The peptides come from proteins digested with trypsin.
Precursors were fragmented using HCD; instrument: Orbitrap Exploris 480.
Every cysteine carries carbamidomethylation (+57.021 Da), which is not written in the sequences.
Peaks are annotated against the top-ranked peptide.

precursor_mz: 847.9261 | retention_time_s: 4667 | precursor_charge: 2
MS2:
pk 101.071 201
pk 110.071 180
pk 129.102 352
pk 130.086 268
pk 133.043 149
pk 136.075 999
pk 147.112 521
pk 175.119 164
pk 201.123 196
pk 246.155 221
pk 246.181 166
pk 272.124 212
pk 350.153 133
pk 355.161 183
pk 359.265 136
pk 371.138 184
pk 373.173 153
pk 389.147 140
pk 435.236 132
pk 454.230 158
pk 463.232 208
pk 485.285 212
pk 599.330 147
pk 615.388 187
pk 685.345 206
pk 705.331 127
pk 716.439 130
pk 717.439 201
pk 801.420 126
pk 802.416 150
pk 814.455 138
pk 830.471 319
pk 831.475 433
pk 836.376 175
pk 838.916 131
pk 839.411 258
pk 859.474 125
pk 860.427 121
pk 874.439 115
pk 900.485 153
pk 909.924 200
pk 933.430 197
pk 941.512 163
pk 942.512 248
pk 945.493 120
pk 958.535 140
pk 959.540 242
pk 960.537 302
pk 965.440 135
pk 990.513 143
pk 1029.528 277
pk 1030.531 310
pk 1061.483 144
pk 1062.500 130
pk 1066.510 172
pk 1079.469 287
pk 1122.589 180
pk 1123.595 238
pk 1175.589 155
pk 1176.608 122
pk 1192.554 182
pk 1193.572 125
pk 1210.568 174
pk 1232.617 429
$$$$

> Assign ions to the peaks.
Imm-Q: 101.071
Imm-H: 110.071
y1: 175.119
a4: 435.236
b4: 463.232
y4: 485.285
y5: 599.330
y12^2+: 685.345
b7: 705.331
b8: 836.376
precursor-18^2+: 838.916
precursor-17^2+: 839.411
y7: 859.474
b9-18: 965.440
y8: 990.513
y10: 1175.589
b11-18: 1192.554
b11: 1210.568
y11: 1232.617

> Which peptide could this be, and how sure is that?
1) [-17.0265]-QLTHGGQMFLNPVNR (0.99)

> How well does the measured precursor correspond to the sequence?
Using the theoretical m/z of 847.9252, one obtains an error of +1.1 ppm.